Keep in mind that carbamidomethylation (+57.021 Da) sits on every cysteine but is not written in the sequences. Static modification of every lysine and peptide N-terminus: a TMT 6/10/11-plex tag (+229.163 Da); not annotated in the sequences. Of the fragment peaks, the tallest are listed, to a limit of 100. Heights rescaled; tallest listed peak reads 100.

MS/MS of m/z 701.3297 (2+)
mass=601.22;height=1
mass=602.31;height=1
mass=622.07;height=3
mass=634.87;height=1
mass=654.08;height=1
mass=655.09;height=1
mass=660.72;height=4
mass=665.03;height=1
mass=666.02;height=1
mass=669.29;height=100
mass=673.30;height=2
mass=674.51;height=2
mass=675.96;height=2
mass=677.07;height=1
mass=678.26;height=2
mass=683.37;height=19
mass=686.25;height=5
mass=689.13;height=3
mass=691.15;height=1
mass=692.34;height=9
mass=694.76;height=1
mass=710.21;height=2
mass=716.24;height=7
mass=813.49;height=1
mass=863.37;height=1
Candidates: no peptide assigned
Neutral mass: 1400.645 Da

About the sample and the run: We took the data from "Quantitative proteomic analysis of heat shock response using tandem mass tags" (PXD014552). The sample analysed here came from Saccharomyces cerevisiae. Reduction (TCEP), alkylation (iodoacetamide), chloroform-methanol cleanup, trypsin digestion, Sep-Pak desalting, TMT 2-plex labelling, basic-pH C18 fractionation into super-fractions, nano-LC C18 on Orbitrap Fusion/Lumos with CID MS2 ion trap and SPS-HCD MS3 (multinotch). Experimental condition: run type: fraction series; method: TMT 2-plex, multinotch SPS-MS3, Orbitrap Fusion; fraction: fraction 10. Expect fragment mass errors of up to 0.5 m/z.